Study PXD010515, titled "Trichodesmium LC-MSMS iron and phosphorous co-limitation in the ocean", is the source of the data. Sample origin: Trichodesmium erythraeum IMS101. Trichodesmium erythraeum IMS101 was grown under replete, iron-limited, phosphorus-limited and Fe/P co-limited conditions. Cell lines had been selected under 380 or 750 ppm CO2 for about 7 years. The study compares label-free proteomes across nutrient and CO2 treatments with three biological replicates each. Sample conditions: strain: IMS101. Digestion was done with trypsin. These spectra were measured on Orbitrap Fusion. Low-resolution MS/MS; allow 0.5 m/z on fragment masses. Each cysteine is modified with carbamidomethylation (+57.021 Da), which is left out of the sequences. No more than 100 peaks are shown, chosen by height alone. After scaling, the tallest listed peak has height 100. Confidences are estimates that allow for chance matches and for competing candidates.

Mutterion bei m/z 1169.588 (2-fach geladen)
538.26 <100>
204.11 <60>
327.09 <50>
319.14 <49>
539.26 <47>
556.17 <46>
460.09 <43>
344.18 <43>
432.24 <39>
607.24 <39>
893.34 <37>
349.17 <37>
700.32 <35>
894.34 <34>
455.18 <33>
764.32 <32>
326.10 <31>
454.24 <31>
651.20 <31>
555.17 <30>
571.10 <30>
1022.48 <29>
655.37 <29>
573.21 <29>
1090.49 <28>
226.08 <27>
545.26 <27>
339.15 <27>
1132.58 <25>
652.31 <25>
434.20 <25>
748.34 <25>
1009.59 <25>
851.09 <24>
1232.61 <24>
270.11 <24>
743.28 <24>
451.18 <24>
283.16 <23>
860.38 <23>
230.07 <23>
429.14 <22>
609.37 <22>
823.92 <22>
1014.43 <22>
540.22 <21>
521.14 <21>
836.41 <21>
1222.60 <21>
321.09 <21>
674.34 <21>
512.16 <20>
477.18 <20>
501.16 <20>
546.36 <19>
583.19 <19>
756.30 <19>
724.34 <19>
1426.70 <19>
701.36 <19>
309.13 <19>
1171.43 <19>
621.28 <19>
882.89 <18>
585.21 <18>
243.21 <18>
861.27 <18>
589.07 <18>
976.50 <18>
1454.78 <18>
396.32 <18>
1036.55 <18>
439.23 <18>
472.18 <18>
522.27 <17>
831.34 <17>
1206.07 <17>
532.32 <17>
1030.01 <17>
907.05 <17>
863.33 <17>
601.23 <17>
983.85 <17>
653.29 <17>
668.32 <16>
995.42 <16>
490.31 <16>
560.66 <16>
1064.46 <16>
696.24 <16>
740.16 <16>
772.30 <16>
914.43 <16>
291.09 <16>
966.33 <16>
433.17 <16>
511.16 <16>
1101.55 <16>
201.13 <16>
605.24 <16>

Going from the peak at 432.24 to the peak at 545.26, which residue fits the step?
The distance between the peaks is 113.02, which fits the residue mass of leucine or isoleucine (L/I), 113.08.

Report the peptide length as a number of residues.
21 residues.

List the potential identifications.
QTNQTLIDAGFQQGYQIIDGK, probability 99%

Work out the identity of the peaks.
204.11,y2
230.07,b2
319.14,y3
326.10,b3-H2O
327.09,b3-NH3
344.18,b3
432.24,y4
433.17,y4 isotope
454.24,b4-H2O
455.18,b4-NH3
472.18,b4
545.26,y5
555.17,b5-H2O
556.17,b5-NH3
573.21,b5
655.37,y6-H2O
668.32,b6-H2O
836.41,y7
893.34,y8
914.43,b8
1132.58,y10-NH3

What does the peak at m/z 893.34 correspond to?
m/z 893.34 is y8: the last 8 residues (GYQIIDGK), charge 1+.

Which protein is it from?
Methyltransferase type 12 (Tery_2156, Q113D4), residues 208 to 228.